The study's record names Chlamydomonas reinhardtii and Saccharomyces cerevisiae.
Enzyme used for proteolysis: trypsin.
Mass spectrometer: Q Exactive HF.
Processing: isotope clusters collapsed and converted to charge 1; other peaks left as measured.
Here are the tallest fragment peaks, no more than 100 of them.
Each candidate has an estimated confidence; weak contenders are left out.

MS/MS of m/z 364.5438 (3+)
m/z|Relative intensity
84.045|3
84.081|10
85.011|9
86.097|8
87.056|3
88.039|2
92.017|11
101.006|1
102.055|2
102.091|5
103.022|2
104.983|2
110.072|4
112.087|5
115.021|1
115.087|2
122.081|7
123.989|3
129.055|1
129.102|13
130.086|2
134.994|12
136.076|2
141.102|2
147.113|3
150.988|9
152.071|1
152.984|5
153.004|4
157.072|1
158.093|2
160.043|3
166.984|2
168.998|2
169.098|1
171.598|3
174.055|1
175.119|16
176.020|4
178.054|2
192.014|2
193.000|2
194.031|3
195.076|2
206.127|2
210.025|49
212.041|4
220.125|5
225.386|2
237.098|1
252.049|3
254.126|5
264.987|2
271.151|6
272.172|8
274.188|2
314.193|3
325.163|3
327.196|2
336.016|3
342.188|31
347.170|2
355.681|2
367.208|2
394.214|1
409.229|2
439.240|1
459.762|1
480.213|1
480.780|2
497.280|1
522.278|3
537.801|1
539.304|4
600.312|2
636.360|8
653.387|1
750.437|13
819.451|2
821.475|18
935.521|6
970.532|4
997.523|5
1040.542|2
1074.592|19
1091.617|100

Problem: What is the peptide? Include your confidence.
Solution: NRAPPQRPR
Reliability: 99%
Next best: none

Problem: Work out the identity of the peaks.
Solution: 175.119 y1+ +R | 272.172 y2+ +P | 653.387 y5+ +PQR | 327.196 y5++ | 750.437 y6+ +P | 821.475 y7+ +A | 271.151 b2+ +NR | 342.188 b3+ +A | 171.598 b3++ | 439.240 b4+ +P | 220.125 b4++ | 158.093 y1-NH3+ | 206.127 y3-NH3++ | 539.304 y4-NH3+ | 636.360 y5-NH3+ | 367.208 y6-NH3++ | 480.780 y8-NH3++ | 254.126 b2-NH3+ | 325.163 b3-NH3+ | 87.056 a1+ | 314.193 a3+ | 1091.617 prec+ | 84.045 immonium Q-NH3 | 112.087 immonium R-NH3

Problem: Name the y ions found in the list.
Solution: y1, y2, y5, y6 and y7.

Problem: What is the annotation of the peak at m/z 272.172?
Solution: m/z 272.172: y2+, the last 2 residues (PR), charge 1+.

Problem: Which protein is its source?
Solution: Small ribosomal subunit protein eS26A (RPS26A, P39938, Saccharomyces cerevisiae), residues 94 to 102 (shared; other genes: 1).